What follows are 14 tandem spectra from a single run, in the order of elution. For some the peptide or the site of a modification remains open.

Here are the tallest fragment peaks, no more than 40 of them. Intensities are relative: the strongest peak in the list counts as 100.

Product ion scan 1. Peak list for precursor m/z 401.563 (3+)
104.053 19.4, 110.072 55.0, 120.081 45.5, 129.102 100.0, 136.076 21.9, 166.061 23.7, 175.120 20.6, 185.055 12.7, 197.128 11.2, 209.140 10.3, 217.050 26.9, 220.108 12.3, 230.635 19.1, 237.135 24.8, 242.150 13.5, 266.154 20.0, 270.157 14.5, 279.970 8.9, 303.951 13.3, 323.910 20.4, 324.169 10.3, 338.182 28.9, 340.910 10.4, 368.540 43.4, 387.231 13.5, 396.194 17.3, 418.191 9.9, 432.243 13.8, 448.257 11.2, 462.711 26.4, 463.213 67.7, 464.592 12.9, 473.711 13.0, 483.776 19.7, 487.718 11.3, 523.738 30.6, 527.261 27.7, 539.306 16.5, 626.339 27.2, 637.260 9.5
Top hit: VHAGLVSHGAVR
How sure: good, 90%
Intensity explained: 31%; Protein match: Transmembrane protease serine 5 (Tmprss5, Q9ER04); Position in protein: 273-284; Protein's organism: Mus musculus; Observed mass: 1201.667 Da
Ion assignments:
110.072,Imm-H
175.120,y1
209.140,a2
230.635,b5-H2O 2+
237.135,b2
242.150,AGL internal
270.157,y5 2+
324.169,VSH internal
368.540,y11 3+
448.257,y9 2+
483.776,y10 2+
539.306,y5
626.339,y6

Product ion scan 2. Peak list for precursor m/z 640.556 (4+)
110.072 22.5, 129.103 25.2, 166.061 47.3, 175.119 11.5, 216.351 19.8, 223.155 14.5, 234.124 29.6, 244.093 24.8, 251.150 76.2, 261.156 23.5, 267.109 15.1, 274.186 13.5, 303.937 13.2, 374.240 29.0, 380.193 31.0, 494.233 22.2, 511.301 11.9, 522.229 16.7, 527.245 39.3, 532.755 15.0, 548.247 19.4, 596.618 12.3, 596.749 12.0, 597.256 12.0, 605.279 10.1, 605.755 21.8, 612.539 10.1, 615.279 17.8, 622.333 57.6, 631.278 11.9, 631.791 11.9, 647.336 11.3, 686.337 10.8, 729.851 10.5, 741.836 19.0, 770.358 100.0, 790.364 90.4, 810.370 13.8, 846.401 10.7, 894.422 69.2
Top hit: IHPEASHPAAIQQDSC(+57.02)EEREVR
How sure: tentative, 60%
Lower-ranked matches: none of these [tentative, 40%]
Observed mass: 2558.195 Da
Ion assignments:
110.072,Imm-H
175.119,y1
223.155,a2
251.150,b2
274.186,y2
522.229,PEASH internal
596.618,y15 3+
770.358,y20 3+
810.370,y13 2+
894.422,y15 2+

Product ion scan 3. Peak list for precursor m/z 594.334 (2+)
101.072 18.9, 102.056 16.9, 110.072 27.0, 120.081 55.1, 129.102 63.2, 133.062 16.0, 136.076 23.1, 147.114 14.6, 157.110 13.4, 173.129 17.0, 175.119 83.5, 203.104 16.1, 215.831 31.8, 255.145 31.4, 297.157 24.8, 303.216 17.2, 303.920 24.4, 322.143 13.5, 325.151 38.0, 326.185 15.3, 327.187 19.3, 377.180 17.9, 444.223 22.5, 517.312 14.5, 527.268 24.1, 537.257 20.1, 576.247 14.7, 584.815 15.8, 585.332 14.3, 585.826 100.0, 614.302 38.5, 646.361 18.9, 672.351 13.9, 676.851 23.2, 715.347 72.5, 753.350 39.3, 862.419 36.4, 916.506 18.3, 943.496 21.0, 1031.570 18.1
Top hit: RVFLGQQSPR
How sure: good, 90%
Intensity explained: 33%; Protein match: Mitotic interactor and substrate of PLK1 (Misp, Q9D279); Position in protein: 70-79; Protein's organism: Mus musculus; Observed mass: 1186.653 Da
Ion assignments:
101.072,Imm-Q
120.081,Imm-F
157.110,y1-H2O
175.119,y1
255.145,y2-NH3
585.332,prec-H2O 2+
585.826,prec-NH3 2+
672.351,y6
916.506,b8
1031.570,y9

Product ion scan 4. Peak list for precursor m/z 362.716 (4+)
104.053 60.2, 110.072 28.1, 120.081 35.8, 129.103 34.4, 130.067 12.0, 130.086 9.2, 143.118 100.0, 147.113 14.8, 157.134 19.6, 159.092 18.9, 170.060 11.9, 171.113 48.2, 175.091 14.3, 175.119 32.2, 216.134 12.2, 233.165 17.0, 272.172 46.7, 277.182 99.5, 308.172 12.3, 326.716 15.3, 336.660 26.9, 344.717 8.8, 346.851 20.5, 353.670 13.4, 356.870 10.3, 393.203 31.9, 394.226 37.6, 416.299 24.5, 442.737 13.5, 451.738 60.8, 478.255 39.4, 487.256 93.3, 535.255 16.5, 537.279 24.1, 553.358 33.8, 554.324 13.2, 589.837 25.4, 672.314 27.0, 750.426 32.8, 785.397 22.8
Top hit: VAVAAASKPHVEIR
How sure: good, 90%
Intensity explained: 22%; Protein match: Cellular retinoic acid-binding protein 1 (Crabp1, P62965); Position in protein: 32-45; Protein's organism: Mus musculus; Observed mass: 1446.835 Da
Ion assignments:
110.072,Imm-H
143.118,a2
171.113,b2
175.119,y1
589.837,y11 2+
750.426,y6

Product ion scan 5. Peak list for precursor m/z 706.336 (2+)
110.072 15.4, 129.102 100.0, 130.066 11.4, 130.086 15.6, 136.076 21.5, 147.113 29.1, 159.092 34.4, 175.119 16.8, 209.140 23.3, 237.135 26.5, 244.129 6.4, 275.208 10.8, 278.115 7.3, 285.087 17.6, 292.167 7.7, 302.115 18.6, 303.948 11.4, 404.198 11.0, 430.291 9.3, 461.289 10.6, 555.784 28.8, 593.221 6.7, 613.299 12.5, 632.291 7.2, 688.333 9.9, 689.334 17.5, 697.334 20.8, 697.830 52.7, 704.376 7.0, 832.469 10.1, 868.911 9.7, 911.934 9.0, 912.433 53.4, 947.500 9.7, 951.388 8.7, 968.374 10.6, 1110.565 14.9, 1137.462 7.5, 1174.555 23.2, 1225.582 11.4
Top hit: WDYDKNEWKK
How sure: firm, 99%
Intensity explained: 59%; Protein match: Cytochrome c oxidase subunit 4 isoform 1, mitochondrial (Cox4i1, P19783); Position in protein: 160-169; Protein's organism: Mus musculus; Observed mass: 1410.657 Da
Ion assignments:
129.102,y1-H2O
130.086,y1-NH3
136.076,Imm-Y
147.113,y1
159.092,Imm-W
244.129,DK internal
275.208,y2
302.115,b2
461.289,y3
555.784,y8 2+
613.299,y9 2+
697.334,prec-H2O 2+
697.830,prec-NH3 2+
704.376,y5
832.469,y6
947.500,y7
951.388,b7
1110.565,y8
1137.462,b8
1225.582,y9

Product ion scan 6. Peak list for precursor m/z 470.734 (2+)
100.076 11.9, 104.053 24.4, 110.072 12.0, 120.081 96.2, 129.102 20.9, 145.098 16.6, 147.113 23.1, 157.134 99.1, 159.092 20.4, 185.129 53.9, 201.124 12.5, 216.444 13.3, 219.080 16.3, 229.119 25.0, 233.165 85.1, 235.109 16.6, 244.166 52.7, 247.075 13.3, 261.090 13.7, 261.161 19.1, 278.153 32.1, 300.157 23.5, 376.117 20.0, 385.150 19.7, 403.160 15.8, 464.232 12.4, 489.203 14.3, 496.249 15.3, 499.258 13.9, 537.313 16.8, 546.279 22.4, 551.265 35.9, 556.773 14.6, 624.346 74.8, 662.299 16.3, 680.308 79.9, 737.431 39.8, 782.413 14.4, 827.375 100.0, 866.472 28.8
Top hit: IFESWMK
How sure: firm, 99%
Intensity explained: 48%; Protein match: H-2 class II histocompatibility antigen gamma chain (Cd74, P04441); Position in protein: 162-168; Protein's organism: Mus musculus; Observed mass: 939.453 Da
Ion assignments:
104.053,Imm-M
120.081,Imm-F
129.102,y1-H2O
147.113,y1
159.092,Imm-W
233.165,a2
261.161,b2
278.153,y2
385.150,ESW-H2O internal
403.160,ESW internal
464.232,y3
551.265,y4
662.299,y5-H2O
680.308,y5
827.375,y6
Likely co-fragmented peptide: LALDMEISAYRK (3+), giving b2 185.129, y4 537.313, y5 624.346, y6 737.431, y7 866.472

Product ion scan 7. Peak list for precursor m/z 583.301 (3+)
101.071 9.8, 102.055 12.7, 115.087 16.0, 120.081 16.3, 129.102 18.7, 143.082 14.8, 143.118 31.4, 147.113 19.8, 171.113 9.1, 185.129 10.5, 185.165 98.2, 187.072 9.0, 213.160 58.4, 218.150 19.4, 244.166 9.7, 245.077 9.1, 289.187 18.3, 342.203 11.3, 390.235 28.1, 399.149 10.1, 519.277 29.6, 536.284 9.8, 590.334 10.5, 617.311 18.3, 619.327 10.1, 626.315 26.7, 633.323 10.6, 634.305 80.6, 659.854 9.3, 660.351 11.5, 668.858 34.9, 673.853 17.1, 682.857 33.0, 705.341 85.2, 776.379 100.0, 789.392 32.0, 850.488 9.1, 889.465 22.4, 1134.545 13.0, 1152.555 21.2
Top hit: GLADRTPC(+57.02)EIVDFVR
How sure: tentative, 60%
Lower-ranked matches: none of these [tentative, 40%]
Observed mass: 1746.881 Da
Ion assignments:
102.055,Imm-E
120.081,Imm-F
143.118,a2
171.113,b2
536.284,y4
789.392,y13 2+
1134.545,y9

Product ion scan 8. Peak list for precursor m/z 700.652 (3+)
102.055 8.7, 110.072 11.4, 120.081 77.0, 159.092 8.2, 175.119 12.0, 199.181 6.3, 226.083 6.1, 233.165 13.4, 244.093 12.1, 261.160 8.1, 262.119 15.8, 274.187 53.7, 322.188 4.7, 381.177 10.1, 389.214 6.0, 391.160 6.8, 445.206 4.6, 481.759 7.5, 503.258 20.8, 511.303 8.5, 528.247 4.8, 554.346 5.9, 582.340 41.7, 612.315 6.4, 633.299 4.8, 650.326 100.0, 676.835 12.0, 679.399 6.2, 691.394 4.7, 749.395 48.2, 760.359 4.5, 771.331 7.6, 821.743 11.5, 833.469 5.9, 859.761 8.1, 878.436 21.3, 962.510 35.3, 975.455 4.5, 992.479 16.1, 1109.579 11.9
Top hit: HMKEYAWSC(+57.02)DLEDIFR
How sure: tentative, 60%
Lower-ranked matches: none of these [tentative, 40%]
Observed mass: 2098.934 Da
Ion assignments:
102.055,Imm-E
110.072,Imm-H
120.081,Imm-F
159.092,Imm-W
175.119,y1
322.188,y2
760.359,b6

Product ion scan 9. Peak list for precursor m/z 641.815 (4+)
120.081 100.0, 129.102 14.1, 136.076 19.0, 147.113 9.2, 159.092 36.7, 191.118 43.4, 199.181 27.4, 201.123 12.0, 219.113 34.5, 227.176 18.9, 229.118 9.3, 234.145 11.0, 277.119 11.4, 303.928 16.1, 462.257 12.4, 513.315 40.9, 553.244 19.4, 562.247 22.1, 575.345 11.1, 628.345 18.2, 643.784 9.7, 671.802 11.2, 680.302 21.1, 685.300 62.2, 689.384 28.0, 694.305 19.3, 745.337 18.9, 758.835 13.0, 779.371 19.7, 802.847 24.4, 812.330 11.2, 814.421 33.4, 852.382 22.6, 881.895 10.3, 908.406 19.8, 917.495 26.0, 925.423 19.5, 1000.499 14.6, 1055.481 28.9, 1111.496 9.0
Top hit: NLQHHDYNTYTFLDLNLDLSK
How sure: firm, 99%
Intensity explained: 49%; Protein match: NADH dehydrogenase [ubiquinone] flavoprotein 3, mitochondrial (Ndufv3, Q8BK30); Position in protein: 69-89; Protein's organism: Mus musculus; Observed mass: 2563.231 Da
Ion assignments:
120.081,Imm-F
129.102,y1-H2O
136.076,Imm-Y
147.113,y1
201.123,LS internal
229.118,LD internal
234.145,y2
462.257,y4
553.244,b9-H2O 2+
562.247,b9 2+
575.345,y5
643.784,b10 2+
685.300,b11-H2O 2+
689.384,y6
694.305,b11 2+
745.337,b6
758.835,b12-H2O 2+
881.895,b14 2+
908.406,b7
917.495,y8
Likely co-fragmented peptide: GHEGSIAC(+57.02)LWWDPIQR (3+), giving y4 513.315, y5 628.345, y6 814.421, b9 925.423, y7 1000.499, b10 1111.496

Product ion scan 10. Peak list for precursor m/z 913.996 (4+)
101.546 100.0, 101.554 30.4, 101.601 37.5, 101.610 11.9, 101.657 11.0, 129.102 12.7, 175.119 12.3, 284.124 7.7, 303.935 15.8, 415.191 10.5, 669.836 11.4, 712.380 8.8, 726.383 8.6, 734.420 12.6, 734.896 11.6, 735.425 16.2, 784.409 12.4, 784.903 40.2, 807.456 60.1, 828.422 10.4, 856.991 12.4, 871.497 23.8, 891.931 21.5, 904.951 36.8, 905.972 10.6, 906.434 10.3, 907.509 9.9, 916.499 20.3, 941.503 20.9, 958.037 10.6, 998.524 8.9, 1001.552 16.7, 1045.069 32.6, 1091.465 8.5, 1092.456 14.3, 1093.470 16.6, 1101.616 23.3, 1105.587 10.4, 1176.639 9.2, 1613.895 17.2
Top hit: IKQESNQIGPEGGILSSTTVPLVQASFPEGALTKR
How sure: good, 90%
Intensity explained: 39%; Protein match: Ankyrin-3 (Ank3, G5E8K5); Position in protein: 1141-1175; Protein's organism: Mus musculus; Observed mass: 3651.955 Da
Ion assignments:
175.119,y1
284.124,GPE internal
669.836,b13 2+
726.383,b14 2+
807.456,y15 2+
828.422,b7
856.991,y16 2+
871.497,y8
907.509,y17 2+
941.503,b8
958.037,y18 2+
998.524,b9
1001.552,y19 2+
1045.069,y20 2+
1101.616,y21 2+
1105.587,y10
1176.639,y11
1613.895,y15

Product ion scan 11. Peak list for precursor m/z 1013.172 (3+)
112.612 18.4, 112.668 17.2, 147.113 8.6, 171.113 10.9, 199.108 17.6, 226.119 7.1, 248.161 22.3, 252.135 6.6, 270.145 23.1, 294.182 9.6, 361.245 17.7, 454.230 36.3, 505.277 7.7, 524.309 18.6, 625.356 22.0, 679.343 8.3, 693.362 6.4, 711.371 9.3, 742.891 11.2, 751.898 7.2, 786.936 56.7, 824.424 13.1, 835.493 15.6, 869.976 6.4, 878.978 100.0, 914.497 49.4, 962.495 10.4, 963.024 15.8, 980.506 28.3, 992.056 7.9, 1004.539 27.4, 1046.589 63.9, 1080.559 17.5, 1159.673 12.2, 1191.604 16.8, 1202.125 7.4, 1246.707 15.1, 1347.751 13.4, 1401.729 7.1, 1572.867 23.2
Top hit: SSSTSWELPLVAVC(+57.02)QVTSTPNKQENFK
How sure: tentative, 60%
Lower-ranked matches: none of these [tentative, 40%]
Observed mass: 3036.494 Da
Ion assignments:
147.113,y1
294.182,y2
454.230,y7 2+
751.898,y13-H2O 2+
1080.559,y19 2+
Likely co-fragmented peptide: TPAPSPQTSLPNPITYLTK (2+), giving b2 199.108, y2 248.161, b3 270.145, y3 361.245, y4 524.309, y5 625.356, b7 679.343, y7 835.493, b10 980.506, y9 1046.589, y10 1159.673, b12 1191.604, y11 1246.707, y12 1347.751, b14 1401.729, y14 1572.867

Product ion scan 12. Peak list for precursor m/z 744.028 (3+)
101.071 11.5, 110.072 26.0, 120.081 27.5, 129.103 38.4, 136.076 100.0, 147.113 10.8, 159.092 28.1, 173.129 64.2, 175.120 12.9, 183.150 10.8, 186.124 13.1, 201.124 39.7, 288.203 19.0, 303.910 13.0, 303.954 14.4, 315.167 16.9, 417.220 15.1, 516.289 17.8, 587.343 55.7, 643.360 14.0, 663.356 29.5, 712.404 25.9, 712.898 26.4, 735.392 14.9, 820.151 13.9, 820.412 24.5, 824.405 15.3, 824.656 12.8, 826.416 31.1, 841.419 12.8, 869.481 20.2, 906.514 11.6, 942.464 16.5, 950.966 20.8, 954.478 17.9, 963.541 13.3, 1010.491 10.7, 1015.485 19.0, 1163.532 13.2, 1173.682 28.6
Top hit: SLETC(+57.02)SIEKDIQYFVNQR
How sure: good, 90%
Intensity explained: 45%; Protein match: Proline-serine-threonine phosphatase-interacting protein 2 (Pstpip2, Q99M15); Position in protein: 255-272; Protein's organism: Mus musculus; Observed mass: 2229.062 Da
Ion assignments:
101.071,Imm-Q
120.081,Imm-F
136.076,Imm-Y
173.129,a2
175.120,y1
201.124,b2
417.220,y3
516.289,y4
663.356,y5
826.416,y6
950.966,y15 2+
954.478,y7
1015.485,y16 2+
1163.532,b10

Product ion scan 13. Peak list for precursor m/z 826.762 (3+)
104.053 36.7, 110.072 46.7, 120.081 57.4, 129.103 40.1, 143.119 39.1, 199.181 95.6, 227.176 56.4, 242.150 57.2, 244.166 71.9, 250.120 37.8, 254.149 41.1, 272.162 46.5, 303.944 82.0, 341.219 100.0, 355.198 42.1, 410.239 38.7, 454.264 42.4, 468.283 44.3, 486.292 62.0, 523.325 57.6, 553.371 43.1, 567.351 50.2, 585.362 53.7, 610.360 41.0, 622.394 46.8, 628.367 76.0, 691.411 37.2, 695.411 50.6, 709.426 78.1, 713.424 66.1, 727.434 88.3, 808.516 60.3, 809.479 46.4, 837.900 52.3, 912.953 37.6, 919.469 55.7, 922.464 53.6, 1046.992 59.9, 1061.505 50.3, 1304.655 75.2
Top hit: ILNYSQNDLIGQSLFDYLHPK
How sure: good, 90%
Intensity explained: 27%; Observed mass: 2477.264 Da
Ion assignments:
110.072,Imm-H
120.081,Imm-F
129.103,y1-H2O
199.181,a2
227.176,b2
244.166,y2
341.219,b3
919.469,y7
1304.655,y11

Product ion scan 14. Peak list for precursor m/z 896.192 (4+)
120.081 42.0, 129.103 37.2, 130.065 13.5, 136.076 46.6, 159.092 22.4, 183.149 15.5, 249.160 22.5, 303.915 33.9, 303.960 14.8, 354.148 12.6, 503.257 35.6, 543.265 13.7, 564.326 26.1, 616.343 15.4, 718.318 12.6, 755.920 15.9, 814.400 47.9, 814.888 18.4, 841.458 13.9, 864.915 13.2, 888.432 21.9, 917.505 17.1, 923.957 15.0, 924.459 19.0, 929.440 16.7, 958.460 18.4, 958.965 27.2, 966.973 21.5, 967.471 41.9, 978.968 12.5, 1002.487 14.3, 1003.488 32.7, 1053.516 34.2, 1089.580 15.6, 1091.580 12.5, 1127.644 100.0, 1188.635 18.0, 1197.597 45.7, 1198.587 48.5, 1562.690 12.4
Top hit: KIEDELITFVC(+57.02)ETASATC(+57.02)PMVHKDGVDLAGFK
How sure: tentative, 60%
Lower-ranked matches: none of these [tentative, 40%]
Observed mass: 3580.739 Da
Ion assignments:
120.081,Imm-F
129.103,y1-H2O
841.458,b7
958.460,y18-NH3 2+
958.965,y18-NH3 2+ isotope
966.973,y18 2+
967.471,y18 2+ isotope
1002.487,y19 2+
1089.580,b9
1188.635,b10

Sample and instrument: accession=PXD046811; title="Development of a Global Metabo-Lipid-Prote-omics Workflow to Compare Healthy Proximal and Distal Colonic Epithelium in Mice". The sample derives from Mus musculus. Proteins were cut into peptides with trypsin. Mass spectrometer: Q Exactive HF-X. Fragmentation method: HCD.